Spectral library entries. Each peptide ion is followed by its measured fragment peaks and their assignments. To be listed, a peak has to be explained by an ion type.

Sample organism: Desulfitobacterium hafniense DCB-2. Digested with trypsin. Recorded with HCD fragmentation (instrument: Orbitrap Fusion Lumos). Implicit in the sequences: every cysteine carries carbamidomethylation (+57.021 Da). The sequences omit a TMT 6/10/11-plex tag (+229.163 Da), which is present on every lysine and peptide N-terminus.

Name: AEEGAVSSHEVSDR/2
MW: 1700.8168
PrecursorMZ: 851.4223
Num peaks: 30
110.072 418 imm H
175.120 999 y1
230.172 785 cleaved tag
267.111 200 int(HE)
273.214 304 a1
301.210 356 b1
402.258 203 a2
430.253 333 b2
441.176 150 int(SSHE)
476.250 358 y4
531.302 194 a3
549.280 194 b9^2
559.297 353 b3
613.801 426 b10^2
616.318 310 b4
659.361 227 a5
687.356 667 b5
742.353 137 y6
786.425 507 b6
842.416 345 precursor-H2O^2
873.458 353 b7
916.417 311 y8
932.496 145 a8
942.478 434 b8-H2O
960.489 558 b8
1015.486 210 y9
1143.546 631 y11
1226.594 220 b10
1272.588 405 y12
1401.630 288 y13
Certainty: firm, 99%

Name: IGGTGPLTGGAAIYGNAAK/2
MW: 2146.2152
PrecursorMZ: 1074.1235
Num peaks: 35
230.172 999 cleaved tag
315.262 232 a1
343.257 203 b1
376.278 330 y1
400.279 133 b2
447.316 211 y2
457.301 158 b3
518.354 155 y3
530.354 158 a4
558.349 191 b4
615.371 269 b5
632.397 85 y4
689.419 231 y5
797.514 173 a7
825.509 167 b7
852.484 257 y6
898.562 47 a8
926.557 100 b8
965.569 96 y7
983.579 51 b9
1036.606 87 y8
1040.602 99 b10
1083.643 66 a11
1084.647 71 a11+i
1111.639 153 b11
1112.641 163 b11+i
1164.665 53 y10
1165.668 75 y10+i
1182.676 183 b12
1183.679 218 b12+i
1221.687 87 y11
1222.689 126 y11+i
1295.762 73 b13
1322.735 51 y12
1323.738 80 y12+i
Certainty: firm, 99%

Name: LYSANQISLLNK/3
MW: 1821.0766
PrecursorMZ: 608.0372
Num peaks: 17
136.077 575 imm Y
230.172 999 cleaved tag
343.257 136 b1
376.278 396 y1
490.322 675 y2
506.321 240 b2
575.343 196 b3-H2O
593.354 477 b3
603.407 488 y3
664.391 513 b4
716.491 137 y4
778.435 454 b5
785.513 109 y5-H2O
803.524 442 y5
906.494 441 b6
1088.599 121 b8-H2O
1089.602 150 b8-H2O+i
Certainty: firm, 99%

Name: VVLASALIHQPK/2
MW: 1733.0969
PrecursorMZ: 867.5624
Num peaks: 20
110.072 132 imm H
230.172 850 cleaved tag
301.245 200 a1
329.241 259 b1
376.278 291 y1
428.311 241 b2
473.332 999 y2
541.395 136 b3
583.382 117 y3-H2O
584.365 142 y3-NH3
601.390 74 y3
612.432 185 b4
681.453 103 b5-H2O
699.466 228 b5
738.449 137 y4
752.491 128 b6-H2O
770.502 334 b6
883.587 522 b7
996.671 248 b8
1133.728 105 b9
Certainty: firm, 99%